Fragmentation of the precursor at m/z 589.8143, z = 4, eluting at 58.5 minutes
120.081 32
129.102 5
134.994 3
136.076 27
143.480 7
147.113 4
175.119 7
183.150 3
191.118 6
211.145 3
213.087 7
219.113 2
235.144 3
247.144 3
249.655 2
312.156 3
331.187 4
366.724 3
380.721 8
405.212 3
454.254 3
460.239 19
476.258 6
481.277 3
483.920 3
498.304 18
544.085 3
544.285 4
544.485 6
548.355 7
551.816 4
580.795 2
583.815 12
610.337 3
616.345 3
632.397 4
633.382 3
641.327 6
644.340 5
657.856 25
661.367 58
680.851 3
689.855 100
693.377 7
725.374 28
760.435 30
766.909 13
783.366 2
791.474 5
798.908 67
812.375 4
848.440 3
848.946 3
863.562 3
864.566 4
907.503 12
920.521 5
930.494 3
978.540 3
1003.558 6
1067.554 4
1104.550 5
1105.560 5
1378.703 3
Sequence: K[Carbamidomethyl]AIQYVFAPDVM[Oxidation]EKDFLLR (confidence 25%); [Carbamidomethyl]-KAIQYVFAPDVM[Oxidation]EKDFLLR (confidence 15%)
Precursor neutral mass: 2355.228 Da
Fragment ions for the first candidate:
ion	m/z
b2-H2O 2+	120.08
imm(Y)	136.08
y1	175.12
internal-FA-CO	191.12
internal-PD	213.09
internal-FA	219.11
internal-VF	247.14
b4 2+	249.66
internal-PDV	312.16
b5 2+	331.19
b6 2+	380.72
internal-IQY	405.21
b7 2+	454.25
y11 3+	460.24
b4-NH3	481.28
y12 3+	483.92
b4	498.30
y4	548.36
y9-CH4SO 2+	551.82
y9 2+	583.82
y10 2+	641.33
b5-NH3	644.34
y11-CH4SO 2+	657.86
b5	661.37
y11-H2O 2+	680.85
y11 2+	689.86
y12-CH4SO 2+	693.38
y12 2+	725.37
b6	760.44
y13-CH4SO 2+	766.91
y6	791.47
y13 2+	798.91
y14 2+	848.44
y14 2+ M+1	848.95
b7	907.50
y7	920.52
b8	978.54
y8-CH4SO	1003.56
y8	1067.55
y11	1378.70

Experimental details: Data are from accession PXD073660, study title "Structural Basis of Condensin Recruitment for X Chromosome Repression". The sample was obtained from Caenorhabditis elegans. Sample conditions: treatment: BS3 cross-linking; dose: 0.5 mM BS3; extract: in-gel trypsin digest of cross-linked bands. Protease for the digest: trypsin. The instrument in this experiment was Orbitrap Ascend.